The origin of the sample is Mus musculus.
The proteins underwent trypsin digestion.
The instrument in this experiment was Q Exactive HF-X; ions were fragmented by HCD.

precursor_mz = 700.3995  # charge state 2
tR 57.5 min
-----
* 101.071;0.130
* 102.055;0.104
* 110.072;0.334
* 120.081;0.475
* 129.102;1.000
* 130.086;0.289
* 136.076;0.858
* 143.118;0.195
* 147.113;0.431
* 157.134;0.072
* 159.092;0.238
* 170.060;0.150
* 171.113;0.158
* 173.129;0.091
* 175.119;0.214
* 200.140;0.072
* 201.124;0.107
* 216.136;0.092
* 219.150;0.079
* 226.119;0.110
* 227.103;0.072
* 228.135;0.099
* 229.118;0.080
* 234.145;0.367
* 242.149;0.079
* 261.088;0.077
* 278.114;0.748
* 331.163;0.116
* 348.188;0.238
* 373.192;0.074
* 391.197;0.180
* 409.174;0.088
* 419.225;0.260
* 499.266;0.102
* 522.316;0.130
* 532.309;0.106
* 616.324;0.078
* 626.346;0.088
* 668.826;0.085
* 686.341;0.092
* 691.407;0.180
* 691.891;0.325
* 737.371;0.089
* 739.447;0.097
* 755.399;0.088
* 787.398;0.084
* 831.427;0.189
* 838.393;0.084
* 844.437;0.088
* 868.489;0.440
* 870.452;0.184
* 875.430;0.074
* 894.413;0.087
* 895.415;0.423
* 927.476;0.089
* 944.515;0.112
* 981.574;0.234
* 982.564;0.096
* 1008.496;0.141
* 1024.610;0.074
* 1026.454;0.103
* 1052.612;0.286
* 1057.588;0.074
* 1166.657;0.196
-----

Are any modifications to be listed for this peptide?
No, nothing to report.

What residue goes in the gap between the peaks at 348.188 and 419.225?
The gap is 71.037, which matches alanine (A), residue mass 71.037.

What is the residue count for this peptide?
Residues: 13.

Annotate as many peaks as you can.
y1 (147.113); y2 (234.145); y3 (348.188); y4 (419.225); y5 (532.309); y9^2 (522.316); b2 (171.113); b3 (242.149); b7 (739.447); b8 (868.489); b9 (981.574); b10 (1052.612); b11 (1166.657); y1-H2O (129.102); y1-NH3 (130.086); y2-H2O (216.136); y3-NH3 (331.163); a2 (143.118); a10 (1024.610); prec-NH3^2 (691.891); immonium E (102.055)

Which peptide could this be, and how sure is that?
AVADRLLEIANSK
Estimated confidence: 99%

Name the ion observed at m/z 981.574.
The ion b9 accounts for m/z 981.574: the first 9 residues (AVADRLLEI), charge 1+.

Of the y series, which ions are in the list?
y1, y2, y3, y4, y5 and y9.